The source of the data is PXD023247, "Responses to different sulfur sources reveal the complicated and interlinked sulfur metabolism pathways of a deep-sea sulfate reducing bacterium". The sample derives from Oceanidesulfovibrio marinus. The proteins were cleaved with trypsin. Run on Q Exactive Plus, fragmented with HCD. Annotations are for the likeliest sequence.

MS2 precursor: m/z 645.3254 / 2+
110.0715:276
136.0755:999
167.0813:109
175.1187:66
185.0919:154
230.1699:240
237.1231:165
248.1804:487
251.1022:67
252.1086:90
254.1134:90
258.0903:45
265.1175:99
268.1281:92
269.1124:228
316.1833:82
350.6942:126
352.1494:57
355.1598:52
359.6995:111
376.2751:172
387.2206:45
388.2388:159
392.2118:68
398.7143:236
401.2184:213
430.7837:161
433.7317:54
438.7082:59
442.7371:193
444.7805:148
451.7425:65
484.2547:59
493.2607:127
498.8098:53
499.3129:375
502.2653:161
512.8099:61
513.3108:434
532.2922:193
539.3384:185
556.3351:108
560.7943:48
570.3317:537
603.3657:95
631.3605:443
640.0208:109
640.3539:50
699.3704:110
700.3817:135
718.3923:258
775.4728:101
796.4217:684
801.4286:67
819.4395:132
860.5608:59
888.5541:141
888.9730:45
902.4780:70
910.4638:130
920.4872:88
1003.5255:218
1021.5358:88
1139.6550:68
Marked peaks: imm(Y) = 136.0755 | intact tag = 230.1699 | y2-H2O = 251.1022 | y2 = 269.1124 | y3-H2O = 352.1494 | b4 = 532.2922 | a5 = 603.3657 | b5 = 631.3605 | b6-H2O = 700.3817 | b6 = 718.3923 | b7-H2O = 801.4286 | b7 = 819.4395 | b8-H2O = 902.4780 | b8 = 920.4872 | b9-H2O = 1003.5255 | b9 = 1021.5358
Sequences that fit:
* [TMT6plex]-GSTGVSTTTYS (98%)
Modified residues: a TMT 6/10/11-plex tag on the N-terminus
Formula: C51[13C]4H89N12[15N]O22
Error: +1.0 ppm
Bond coverage: 6 of 10
Precursor neutral mass: 1288.636 Da
Peptide ends: one end was not made by the enzyme